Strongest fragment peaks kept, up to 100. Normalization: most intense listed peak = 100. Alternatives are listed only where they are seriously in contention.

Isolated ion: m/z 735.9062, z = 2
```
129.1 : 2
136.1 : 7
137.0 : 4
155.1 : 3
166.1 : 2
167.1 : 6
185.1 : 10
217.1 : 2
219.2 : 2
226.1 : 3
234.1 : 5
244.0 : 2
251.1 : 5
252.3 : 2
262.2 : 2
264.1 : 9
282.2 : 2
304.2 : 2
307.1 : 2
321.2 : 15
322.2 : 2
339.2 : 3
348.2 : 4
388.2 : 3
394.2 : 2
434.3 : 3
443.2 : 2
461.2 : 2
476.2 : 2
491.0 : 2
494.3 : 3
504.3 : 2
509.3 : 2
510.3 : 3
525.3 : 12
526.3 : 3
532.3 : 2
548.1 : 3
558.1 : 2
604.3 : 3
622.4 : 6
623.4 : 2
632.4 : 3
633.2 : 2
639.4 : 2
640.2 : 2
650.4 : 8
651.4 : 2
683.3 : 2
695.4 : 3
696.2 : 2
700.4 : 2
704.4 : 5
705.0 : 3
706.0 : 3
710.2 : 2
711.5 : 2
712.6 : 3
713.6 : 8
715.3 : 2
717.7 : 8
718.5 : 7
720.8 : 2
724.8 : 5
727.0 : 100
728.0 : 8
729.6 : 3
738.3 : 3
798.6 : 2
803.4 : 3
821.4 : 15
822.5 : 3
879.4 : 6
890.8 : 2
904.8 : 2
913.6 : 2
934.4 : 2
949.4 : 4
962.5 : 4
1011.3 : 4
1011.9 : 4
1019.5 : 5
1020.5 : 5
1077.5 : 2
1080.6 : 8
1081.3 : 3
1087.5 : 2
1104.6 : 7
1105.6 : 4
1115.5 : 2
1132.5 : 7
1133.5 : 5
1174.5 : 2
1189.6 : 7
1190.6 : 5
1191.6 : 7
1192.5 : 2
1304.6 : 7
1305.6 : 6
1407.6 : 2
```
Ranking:
* R(+10)LNQQPSQGLGPR(+10) 99%
Mods: a heavy SILAC label on R1 and a heavy SILAC label on R13 | Formula: C48[13C]12H103N15[15N]8O19 | Share of listed intensity explained: 55% | Neutral mass: 1469.798 Da
Annotated peaks:
ion	m/z
y1-H2O	167.1
y1	185.1
b2-H2O	262.2
y2-H2O	264.1
y2	282.2
y3-H2O	321.2
y3	339.2
b3	394.2
y4-H2O	434.3
a4	494.3
b4-H2O	504.3
y5	509.3
a5	622.4
b5-H2O	632.4
b5	650.4
b5 M+1	651.4
precursor-H2O^2	727.0
y8-H2O	803.4
y8	821.4
y8 M+1	822.5
a8	934.4
y9	949.4
b8	962.5
b9	1019.5
a10	1104.6
b10	1132.5
b10 M+1	1133.5
y11-NH3	1174.5
b11	1189.6
b11 M+1	1190.6
y11	1191.6
y11 M+1	1192.5
y12	1304.6
y12 M+1	1305.6

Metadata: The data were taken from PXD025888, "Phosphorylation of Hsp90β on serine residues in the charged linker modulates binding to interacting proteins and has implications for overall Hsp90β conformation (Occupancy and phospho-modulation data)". The analysed material came from Homo sapiens. Acquisition was done on Orbitrap Fusion. Expect fragment mass errors of up to 0.5 m/z.